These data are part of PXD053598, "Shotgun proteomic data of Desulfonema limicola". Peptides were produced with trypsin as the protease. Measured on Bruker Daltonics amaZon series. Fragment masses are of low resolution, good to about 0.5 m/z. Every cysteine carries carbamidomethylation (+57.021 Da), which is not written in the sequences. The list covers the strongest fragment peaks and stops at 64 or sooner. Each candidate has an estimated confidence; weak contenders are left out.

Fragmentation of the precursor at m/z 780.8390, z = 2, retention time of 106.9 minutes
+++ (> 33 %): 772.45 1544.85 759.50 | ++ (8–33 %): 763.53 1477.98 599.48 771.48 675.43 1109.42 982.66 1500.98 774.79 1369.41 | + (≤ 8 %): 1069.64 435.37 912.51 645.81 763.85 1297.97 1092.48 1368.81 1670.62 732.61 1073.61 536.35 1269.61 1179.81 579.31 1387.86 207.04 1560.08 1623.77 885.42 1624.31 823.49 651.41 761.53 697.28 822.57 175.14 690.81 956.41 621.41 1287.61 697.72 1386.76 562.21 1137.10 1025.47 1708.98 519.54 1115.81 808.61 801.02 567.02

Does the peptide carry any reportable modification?
No.

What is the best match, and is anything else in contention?
SFEQSGWCQYLR [probable, 95%]

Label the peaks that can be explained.
599.48 y9²⁺, 771.48 prec-H2O²⁺, 982.66 y7 or b8, 1069.64 y8, 1092.48 b9-H2O, 1368.81 b11-H2O, 1179.81 y9-H2O, 822.57 b7, 175.14 y1, 1386.76 b11